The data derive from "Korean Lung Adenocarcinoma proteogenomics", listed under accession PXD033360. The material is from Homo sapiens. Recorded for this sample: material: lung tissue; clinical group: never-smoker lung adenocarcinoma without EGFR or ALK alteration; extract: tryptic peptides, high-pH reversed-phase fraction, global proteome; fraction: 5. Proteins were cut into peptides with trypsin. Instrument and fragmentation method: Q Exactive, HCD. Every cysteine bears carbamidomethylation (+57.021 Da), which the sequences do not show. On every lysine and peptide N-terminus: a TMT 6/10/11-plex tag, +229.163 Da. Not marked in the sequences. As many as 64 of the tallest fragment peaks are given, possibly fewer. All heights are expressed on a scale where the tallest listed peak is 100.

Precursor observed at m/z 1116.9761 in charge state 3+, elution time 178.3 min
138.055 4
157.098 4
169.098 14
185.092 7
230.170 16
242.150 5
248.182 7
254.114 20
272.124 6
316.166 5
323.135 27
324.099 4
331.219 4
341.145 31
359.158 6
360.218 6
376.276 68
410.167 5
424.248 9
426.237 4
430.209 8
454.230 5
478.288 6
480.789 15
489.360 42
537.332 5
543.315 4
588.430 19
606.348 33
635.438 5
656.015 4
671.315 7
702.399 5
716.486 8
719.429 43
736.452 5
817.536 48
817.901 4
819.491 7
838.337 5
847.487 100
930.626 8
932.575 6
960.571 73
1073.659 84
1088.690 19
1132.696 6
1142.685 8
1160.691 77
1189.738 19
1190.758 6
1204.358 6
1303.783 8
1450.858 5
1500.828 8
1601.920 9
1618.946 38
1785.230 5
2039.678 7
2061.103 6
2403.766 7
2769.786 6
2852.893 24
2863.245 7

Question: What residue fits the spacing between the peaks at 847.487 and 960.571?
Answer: The interval measures 113.084 and matches leucine or isoleucine (L/I), residue mass 113.084.

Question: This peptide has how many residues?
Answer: The peptide is 27 residues long.

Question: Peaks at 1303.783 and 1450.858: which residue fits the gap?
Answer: Difference 147.075, in line with phenylalanine (F) (residue mass 147.068).

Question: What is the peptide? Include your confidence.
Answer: TFQLQLLSPSSSIVPAFNTGTITQVIK (99%)

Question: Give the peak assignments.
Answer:
157.098  internal SP-CO
169.098  internal PA
185.092  internal SP
230.170  intact tag
242.150  internal QL
254.114  internal SPS-H2O
272.124  internal SPS
316.166  internal PAF
331.219  b(1)
359.158  internal SPSS
376.276  y(1)
430.209  internal PAFN
478.288  b(2)
489.360  y(2)
588.430  y(3)
606.348  b(3)
702.399  b(4)-NH3
716.486  y(4)
719.429  b(4)
817.536  y(5)
819.491  a(5)
847.487  b(5)
930.626  y(6)
932.575  a(6)
960.571  b(6)
1073.659  b(7)
1088.690  y(8)
1132.696  a(8)
1142.685  b(8)-H2O
1160.691  b(8)
1189.738  y(9)
1303.783  y(10)
1450.858  y(11)
1500.828  b(12)-H2O
1601.920  y(13)-NH3
1618.946  y(13)

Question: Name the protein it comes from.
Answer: AP-1 complex subunit gamma-1 (AP1G1, O43747), residues 757 to 783.